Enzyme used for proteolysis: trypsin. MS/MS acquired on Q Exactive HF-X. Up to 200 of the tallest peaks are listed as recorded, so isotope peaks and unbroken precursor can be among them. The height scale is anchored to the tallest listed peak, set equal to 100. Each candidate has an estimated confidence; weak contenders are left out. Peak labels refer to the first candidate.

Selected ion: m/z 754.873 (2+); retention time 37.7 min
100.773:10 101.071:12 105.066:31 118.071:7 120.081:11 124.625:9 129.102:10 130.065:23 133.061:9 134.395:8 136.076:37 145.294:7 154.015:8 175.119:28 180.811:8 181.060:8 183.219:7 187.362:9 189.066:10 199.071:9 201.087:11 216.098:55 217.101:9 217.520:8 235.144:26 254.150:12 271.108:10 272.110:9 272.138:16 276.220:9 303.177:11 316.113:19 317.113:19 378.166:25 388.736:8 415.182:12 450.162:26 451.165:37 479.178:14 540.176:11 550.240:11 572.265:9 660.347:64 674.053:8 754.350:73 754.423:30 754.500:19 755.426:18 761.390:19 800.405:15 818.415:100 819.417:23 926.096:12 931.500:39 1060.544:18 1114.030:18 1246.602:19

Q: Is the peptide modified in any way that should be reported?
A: No.

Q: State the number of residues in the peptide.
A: 14 residues in total.

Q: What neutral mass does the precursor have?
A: 1507.731 Da, i.e. (m/z − 1.00728) × 2.

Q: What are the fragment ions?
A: 175.12 y1 +R | 303.18 y3 +AG | 660.35 y6 +PPY | 761.39 y7 +T | 818.42 y8 +G | 931.50 y9 +I | 1060.54 y10 +E | 1246.60 y12 +DA | 378.17 b3 +VYD | 800.41 y8-H2O | 235.14 a2 | 201.09 int(AE) | 316.11 int(DAE) | 479.18 int(YDAE) | 136.08 Imm-Y | 819.42 y8+i

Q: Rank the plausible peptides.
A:
* VYDAEIGTPPYAGR (confidence 0.99)

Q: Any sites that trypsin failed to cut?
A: None were missed.

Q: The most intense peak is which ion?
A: The identity of the m/z 818.415 peak is y8: the last 8 residues (GTPPYAGR), charge 1+.

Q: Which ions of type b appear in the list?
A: b3.